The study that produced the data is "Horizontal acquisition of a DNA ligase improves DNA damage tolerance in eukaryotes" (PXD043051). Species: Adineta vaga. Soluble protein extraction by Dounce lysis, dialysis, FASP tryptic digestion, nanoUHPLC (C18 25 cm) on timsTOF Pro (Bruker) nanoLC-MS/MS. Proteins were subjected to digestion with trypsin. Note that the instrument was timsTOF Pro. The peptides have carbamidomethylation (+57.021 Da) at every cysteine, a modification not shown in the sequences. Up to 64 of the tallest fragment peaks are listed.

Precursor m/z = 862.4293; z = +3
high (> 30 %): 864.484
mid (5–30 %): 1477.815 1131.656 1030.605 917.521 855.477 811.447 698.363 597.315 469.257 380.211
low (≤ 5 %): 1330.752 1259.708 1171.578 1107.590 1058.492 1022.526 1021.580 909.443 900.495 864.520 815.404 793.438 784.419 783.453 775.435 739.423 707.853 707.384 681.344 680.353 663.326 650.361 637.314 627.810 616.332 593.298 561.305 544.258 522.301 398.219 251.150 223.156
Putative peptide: SAVNGHVIDLYSSALDQTGLHEMK
Est. probability: 60%
Also possible: another sequence or form (40%)
Precursor neutral mass: 2584.266 Da
Fragment matches:
544.258,y4+
663.326,b13-H2O++
707.853,b14++
815.404,y7+
1058.492,y9+
1171.578,y10+